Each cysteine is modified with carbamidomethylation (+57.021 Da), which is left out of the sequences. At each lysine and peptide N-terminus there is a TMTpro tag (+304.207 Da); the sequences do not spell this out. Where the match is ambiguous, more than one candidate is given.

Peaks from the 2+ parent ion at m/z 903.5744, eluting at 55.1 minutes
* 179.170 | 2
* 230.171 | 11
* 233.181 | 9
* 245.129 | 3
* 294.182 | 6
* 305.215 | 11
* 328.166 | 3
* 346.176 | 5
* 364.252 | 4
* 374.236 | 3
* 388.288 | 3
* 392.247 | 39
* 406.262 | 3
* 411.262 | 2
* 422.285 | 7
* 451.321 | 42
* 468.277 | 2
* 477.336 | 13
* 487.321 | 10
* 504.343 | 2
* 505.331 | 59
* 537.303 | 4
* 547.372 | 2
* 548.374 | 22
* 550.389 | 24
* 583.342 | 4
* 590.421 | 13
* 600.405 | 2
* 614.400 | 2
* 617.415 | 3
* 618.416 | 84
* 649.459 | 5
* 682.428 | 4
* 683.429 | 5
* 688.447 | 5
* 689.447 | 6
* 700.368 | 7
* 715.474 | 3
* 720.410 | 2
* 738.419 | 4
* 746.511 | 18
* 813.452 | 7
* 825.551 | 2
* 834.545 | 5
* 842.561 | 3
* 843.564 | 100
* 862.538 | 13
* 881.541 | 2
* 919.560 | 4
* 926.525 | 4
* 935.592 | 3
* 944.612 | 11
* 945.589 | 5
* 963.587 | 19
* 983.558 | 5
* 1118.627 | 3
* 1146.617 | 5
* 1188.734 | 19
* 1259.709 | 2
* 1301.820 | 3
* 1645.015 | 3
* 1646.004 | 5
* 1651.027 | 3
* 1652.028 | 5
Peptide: SILPFTPPVVK [high]
Formula: C75[13C]14H146N14[15N]4O20
Theoretical neutral mass: 1805.1312 Da
Explained intensity: 76%
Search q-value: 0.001
Protein's organism: Homo sapiens
Measured neutral mass: 1805.134 Da
Annotated peaks: 245.129 (PF internal), 294.182 (PPV internal), 305.215 (tag ion), 328.166 (PFT-H2O internal), 346.176 (PFT internal), 364.252 (a1), 392.247 (b1), 422.285 (y5²⁺), 451.321 (y1), 477.336 (a2), 487.321 (b2-H2O), 505.331 (b2), 550.389 (y2), 590.421 (a3), 600.405 (b3-H2O), 618.416 (b3), 649.459 (y3), 715.474 (b4), 746.511 (y4), 834.545 (a5), 843.564 (y5), 862.538 (b5), 935.592 (a6), 944.612 (y6), 963.587 (b6), 1188.734 (y8), 1301.820 (y9)

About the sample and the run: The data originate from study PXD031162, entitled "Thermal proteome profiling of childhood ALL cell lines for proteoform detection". The sample was prepared from Homo sapiens. Sample details: material: cells; health: childhood B cell precursor acute lymphoblastic leukemia; extract: soluble protein after heat treatment; fraction: 56. The sample was digested using trypsin. Which instrument and fragmentation? Q Exactive HF and HCD.